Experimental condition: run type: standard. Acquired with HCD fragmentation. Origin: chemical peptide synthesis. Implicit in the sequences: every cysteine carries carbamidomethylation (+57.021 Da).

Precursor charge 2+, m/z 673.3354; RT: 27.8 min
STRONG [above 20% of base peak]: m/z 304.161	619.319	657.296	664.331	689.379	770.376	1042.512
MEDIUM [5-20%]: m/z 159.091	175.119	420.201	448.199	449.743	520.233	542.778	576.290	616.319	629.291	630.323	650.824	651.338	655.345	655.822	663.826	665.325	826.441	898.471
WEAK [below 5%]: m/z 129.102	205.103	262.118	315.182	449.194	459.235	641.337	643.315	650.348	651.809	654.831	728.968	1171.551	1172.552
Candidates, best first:
1. GGFWKIHTDER (confidence 0.99)
Modifications: none
Calculated monoisotopic mass: 1344.6575 Da
Intensity explained: 77%
Bonds covered: 8 of 10
Residues the ladder does not order: T8-D9
Annotation: y2 (304.161), b9 (1042.512), p-H2O(2+) (664.331), y6 (770.376), y5 (657.296), b6 (689.379), y8(2+) (542.778), y7 (898.471), b4 (448.199), immonium W (159.091), y4 (520.233), a4 (420.201), b7 (826.441), y1 (175.119), y9(2+) (616.319), y7(2+) (449.743), b5 (576.290), b10 13C (1172.552), WK internal (315.182), b10 (1171.551), b3 (262.118)